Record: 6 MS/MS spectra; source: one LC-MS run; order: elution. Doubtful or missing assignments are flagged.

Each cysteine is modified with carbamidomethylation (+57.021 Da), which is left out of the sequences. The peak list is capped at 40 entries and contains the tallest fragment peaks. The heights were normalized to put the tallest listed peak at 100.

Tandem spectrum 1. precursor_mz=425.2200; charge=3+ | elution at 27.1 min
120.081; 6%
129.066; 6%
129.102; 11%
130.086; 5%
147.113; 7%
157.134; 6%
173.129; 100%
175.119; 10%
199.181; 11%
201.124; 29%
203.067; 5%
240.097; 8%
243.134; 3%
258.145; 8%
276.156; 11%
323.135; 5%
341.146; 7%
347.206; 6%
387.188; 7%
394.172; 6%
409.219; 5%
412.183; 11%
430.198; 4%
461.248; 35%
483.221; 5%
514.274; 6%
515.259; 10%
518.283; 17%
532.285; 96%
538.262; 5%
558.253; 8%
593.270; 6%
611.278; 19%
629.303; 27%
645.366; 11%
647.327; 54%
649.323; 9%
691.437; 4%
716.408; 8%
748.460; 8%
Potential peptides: {"EQTAQAIANTAR": "very likely, 90%"}
Peaks accounted for:
y5: 532.285
y4: 461.248
b6-H2O: 611.278
b4-H2O: 412.183
y6: 645.366
y1: 175.119
y5-NH3: 515.259
b2-H2O: 240.097
b5: 558.253
y7: 716.408
b3-H2O: 341.146
y3: 347.206
y5-H2O: 514.274
b4: 430.198

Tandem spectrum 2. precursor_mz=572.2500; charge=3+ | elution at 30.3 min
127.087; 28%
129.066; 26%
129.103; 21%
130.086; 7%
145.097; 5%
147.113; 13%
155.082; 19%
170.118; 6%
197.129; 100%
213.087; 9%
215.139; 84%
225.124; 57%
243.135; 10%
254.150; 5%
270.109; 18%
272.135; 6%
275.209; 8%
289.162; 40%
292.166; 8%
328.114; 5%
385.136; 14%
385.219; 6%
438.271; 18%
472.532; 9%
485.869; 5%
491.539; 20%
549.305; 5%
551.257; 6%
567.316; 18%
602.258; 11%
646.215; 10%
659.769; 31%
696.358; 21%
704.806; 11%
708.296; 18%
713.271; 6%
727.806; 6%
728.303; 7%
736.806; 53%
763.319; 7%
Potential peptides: {"EIGPDDM(+15.99)NMEEYKK": "toss-up, 55%", "EIGPDDMNM(+15.99)EEYKK": "toss-up, 40%"}
The fragments leave the site open.
Peaks accounted for (top candidate):
a2: 215.139
b2-H2O: 225.124
y12(2+): 736.806
y10(2+): 659.769
internal GP-CO: 127.087
y1-H2O: 129.103
y5: 696.358
y12(3+): 491.539
internal GP: 155.082
y11(2+): 708.296
internal GPD: 270.109
y3: 438.271
y4: 567.316
internal GPDD: 385.136
y1: 147.113
y12-CH4SO(2+): 704.806
y9(2+): 602.258
b2: 243.135
internal PD: 213.087
y11(3+): 472.532
internal YK: 292.166
y2: 275.209
y12-H2O(2+) isotope: 728.303
y1-NH3: 130.086
y12-H2O(2+): 727.806
y4-H2O: 549.305
internal PDD: 328.114

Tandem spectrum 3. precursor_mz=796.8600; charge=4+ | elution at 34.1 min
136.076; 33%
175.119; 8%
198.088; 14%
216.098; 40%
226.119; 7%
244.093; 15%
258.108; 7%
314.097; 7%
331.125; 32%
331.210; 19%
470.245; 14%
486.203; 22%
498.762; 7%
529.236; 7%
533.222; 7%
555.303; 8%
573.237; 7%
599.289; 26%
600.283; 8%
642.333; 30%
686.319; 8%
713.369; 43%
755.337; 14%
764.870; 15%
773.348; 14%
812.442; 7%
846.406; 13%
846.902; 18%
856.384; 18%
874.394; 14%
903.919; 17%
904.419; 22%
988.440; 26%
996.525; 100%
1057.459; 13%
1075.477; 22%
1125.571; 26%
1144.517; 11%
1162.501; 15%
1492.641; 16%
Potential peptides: {"IPQMESSTNSSSQDYSTSQEPSVASSHGVR via the M+1 peak": "very likely, 90%"}
Peaks accounted for:
y10: 996.525
y7: 713.369
internal TN: 216.098
immonium Y: 136.076
internal SQD: 331.125
y6: 642.333
b9: 988.440
y11: 1125.571
b5: 599.289
y17(2+) isotope: 904.419
b10: 1075.477
internal PQME: 486.203
y3: 331.210
b8-H2O: 856.384
y16(2+) isotope: 846.902
y17(2+): 903.919
b14: 1492.641
internal QD: 244.093
y15(2+): 764.870
b11: 1162.501
b7: 773.348
b7-H2O: 755.337
internal TN-H2O: 198.088
b4: 470.245
b8: 874.394
y16(2+): 846.406
b10-H2O: 1057.459
b6: 686.319
y5: 555.303
y1: 175.119
internal PQMES: 573.237
y10(2+): 498.762
y8: 812.442
internal PQ: 226.119
internal QE: 258.108

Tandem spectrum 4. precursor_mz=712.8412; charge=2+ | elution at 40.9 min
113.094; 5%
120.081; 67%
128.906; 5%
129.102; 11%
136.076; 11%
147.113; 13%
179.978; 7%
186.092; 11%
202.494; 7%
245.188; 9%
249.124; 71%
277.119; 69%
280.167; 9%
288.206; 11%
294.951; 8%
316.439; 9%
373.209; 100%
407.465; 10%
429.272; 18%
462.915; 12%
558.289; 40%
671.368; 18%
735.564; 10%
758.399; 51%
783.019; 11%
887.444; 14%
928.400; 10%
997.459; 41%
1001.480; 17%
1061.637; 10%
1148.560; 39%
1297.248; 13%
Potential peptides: {"FEFNQ(+0.98)SLGQPEK": "very likely, 95%"}
Peaks accounted for:
y3: 373.209
a2: 249.124
b2: 277.119
immonium F: 120.081
y7: 758.399
y5: 558.289
y10: 1148.560
y6: 671.368
y9: 1001.480
y8: 887.444
y1: 147.113
y1-H2O: 129.102

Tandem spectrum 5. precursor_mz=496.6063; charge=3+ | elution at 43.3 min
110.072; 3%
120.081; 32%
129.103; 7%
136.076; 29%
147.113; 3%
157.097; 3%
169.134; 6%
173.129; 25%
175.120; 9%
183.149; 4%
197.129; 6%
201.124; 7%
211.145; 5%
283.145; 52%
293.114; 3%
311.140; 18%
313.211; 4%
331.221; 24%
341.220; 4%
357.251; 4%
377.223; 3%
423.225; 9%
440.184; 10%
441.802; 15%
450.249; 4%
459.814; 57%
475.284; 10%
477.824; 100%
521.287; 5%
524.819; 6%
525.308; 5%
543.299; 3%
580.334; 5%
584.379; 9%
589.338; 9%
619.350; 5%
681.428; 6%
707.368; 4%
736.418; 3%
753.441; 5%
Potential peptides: {"FYQ(+0.98)VPVPLPDRR": "near certain, 99%"}
Peaks accounted for:
a2: 283.145
immonium F: 120.081
immonium Y: 136.076
y2: 331.221
b2: 311.140
b3: 440.184
y8(2+): 475.284
internal PLPD: 423.225
y10(2+): 589.338
y1: 175.120
y9(2+): 524.819
internal VP: 197.129
internal VP-CO: 169.134
internal PL: 211.145
internal PVPLPD: 619.350
y6: 753.441
y10-H2O(2+): 580.334
y2-H2O: 313.211
internal PL-CO: 183.149
internal YQ(+0.98): 293.114
y6-NH3: 736.418
y4: 543.299
y6(2+): 377.223

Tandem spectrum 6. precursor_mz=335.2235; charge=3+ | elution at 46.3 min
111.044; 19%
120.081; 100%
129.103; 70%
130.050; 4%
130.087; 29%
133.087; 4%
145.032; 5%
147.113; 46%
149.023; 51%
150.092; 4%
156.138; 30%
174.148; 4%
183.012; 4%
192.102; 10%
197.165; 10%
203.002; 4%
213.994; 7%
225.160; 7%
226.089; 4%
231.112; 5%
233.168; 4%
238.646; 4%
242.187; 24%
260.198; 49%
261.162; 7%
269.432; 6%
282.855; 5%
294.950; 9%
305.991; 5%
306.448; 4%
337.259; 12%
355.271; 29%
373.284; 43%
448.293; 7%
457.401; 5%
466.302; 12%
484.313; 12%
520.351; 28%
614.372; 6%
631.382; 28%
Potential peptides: {"KLIEFLLK": "near certain, 99%"}
Peaks accounted for:
immonium F: 120.081
y1-H2O: 129.103
y2: 260.198
y1: 147.113
y3: 373.284
y1-NH3: 130.087
b3: 355.271
b5: 631.382
y4: 520.351
b2: 242.187
b3-H2O: 337.259
b4-H2O: 466.302
b4: 484.313
b2-NH3: 225.160
internal FL: 261.162

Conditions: The sample analysed here came from Homo sapiens. Proteins were proteolysed with trypsin. Fragmentation mode: HCD.